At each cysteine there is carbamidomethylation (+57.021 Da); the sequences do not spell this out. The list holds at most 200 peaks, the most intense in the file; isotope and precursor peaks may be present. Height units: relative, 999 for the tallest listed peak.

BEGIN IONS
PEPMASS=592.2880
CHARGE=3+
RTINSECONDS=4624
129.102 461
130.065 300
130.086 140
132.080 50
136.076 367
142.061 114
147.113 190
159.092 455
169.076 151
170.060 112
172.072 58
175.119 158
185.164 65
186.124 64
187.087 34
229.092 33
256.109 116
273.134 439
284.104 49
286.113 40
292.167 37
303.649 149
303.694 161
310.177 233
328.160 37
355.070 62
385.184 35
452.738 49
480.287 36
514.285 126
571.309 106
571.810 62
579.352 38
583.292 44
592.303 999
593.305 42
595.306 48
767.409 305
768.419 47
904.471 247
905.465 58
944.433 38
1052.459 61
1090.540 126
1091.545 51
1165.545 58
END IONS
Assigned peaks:
y1-H2O 129.102
imm. W 159.092
a2 273.134
imm. Y 136.076
y7 767.409
y8 904.471
y2 310.177
y1 147.113
y1-NH3 130.086
y9 1090.540
internal GN 172.072
y9 iso1 1091.545
b2-NH3 284.104
y8++ 452.738
y10++ 595.306
y7 iso1 768.419
internal GNN 286.113
y5 579.352
y2-H2O 292.167
internal NNV 328.160
y4 480.287
internal GNNV 385.184
internal NN 229.092
Suggested sequence: NWGNNVWHGMVGIYK
Est. probability: 98%
Next best: none
PTMs: none
Mass error: +0.7 ppm
Explained intensity: 53%
Bonds covered: 8 of 14
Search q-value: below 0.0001
Species: Streptococcus mutans
Measured neutral mass: 1773.842 Da

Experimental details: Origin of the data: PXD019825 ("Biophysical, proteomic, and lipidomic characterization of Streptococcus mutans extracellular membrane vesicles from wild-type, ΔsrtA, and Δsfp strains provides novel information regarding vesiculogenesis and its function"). Sampled organism(s): Streptococcus mutans serotype C. Experimental condition: material: cytoplasmic membrane; medium: Terleckyj defined medium; genotype: wild type. The enzyme used for digestion was trypsin. The instrument in this experiment was Q Exactive HF.